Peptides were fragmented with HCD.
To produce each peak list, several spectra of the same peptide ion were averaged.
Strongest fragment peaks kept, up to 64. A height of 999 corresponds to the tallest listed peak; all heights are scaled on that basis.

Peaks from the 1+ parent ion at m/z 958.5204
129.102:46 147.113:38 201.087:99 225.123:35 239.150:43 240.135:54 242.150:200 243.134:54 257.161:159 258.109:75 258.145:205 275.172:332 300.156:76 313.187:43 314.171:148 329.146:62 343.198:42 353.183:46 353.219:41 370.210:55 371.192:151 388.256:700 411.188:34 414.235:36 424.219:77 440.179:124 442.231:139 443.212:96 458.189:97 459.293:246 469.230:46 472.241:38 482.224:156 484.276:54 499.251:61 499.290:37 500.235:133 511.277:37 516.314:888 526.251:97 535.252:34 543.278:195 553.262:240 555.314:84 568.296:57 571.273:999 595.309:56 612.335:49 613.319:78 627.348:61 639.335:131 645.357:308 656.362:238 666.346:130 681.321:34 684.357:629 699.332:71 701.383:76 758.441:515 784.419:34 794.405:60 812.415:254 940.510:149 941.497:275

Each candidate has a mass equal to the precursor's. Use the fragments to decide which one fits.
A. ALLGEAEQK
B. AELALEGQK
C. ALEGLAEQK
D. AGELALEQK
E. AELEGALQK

AELEGALQK, candidate E. Matched b and y ions by option: 6 for A, 9 for B, 9 for C, 8 for D and 14 for E.

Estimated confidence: 0.99
Fragment assignments:
- 147.113: y_1
- 275.172: y_2
- 388.256: y_3
- 459.293: y_4
- 516.314: y_5
- 645.357: y_6
- 758.441: y_7
- 201.087: b_2
- 314.171: b_3
- 443.212: b_4
- 500.235: b_5
- 571.273: b_6
- 684.357: b_7
- 812.415: b_8
- 129.102: y_1-H2O
- 257.161: y_2-H2O
- 499.290: y_5-NH3
- 627.348: y_6-H2O
- 482.224: b_5-H2O
- 553.262: b_6-H2O
- 666.346: b_7-H2O
- 794.405: b_8-H2O
- 472.241: a_5
- 543.278: a_6
- 656.362: a_7
- 784.419: a_8
- 940.510: precursor-H2O
- 941.497: precursor-NH3
- 225.123: EL-H2O internal
- 242.150: LQ internal
- 243.134: EL internal
- 258.109: EGA internal
- 300.156: LEG internal
- 313.187: ALQ internal
- 370.210: GALQ internal
- 371.192: LEGA internal